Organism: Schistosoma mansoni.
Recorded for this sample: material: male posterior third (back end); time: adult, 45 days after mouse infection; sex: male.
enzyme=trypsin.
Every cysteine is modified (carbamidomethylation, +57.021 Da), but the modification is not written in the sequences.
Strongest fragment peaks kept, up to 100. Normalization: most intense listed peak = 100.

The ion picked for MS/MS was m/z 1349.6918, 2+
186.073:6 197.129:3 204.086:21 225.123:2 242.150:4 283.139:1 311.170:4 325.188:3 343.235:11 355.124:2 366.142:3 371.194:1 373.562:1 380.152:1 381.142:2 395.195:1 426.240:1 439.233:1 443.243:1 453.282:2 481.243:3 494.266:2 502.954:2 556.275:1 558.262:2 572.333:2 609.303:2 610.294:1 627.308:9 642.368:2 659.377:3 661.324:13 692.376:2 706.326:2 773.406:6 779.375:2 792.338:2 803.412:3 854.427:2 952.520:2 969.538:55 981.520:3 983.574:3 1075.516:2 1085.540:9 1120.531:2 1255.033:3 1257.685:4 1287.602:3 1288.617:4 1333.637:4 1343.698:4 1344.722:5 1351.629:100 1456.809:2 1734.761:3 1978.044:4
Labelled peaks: 343.24 (y3) | 572.33 (y5) | 659.38 (y6) | 773.41 (y7) | 969.54 (y9) | 1343.70 (y13) | 1456.81 (y14) | 242.15 (b2) | 371.19 (b3) | 556.28 (b5) | 981.52 (b9) | 453.28 (y4-H2O) | 952.52 (y9-NH3) | 225.12 (b2-NH3) | 311.17 (internal-PVN) | 325.19 (internal-PVQ) | 426.24 (internal-TPVQ) | 439.23 (internal-PVQN) | 627.31 (internal-PVNSTQ)
Candidate: IQENATPVQNM[+15.9949]LSSTVPVNSTQPVK (90%)
PTMs: oxidation on M11; Molecular formula: C114H192N32O41S; Intensity explained: 34%; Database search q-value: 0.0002; Organism: Schistosoma mansoni; Order taken from the database: I1-Q2, N4-A5, T6-Q9, N10-M11, S13-V16, P17-V18, T21-Q22, P23-K25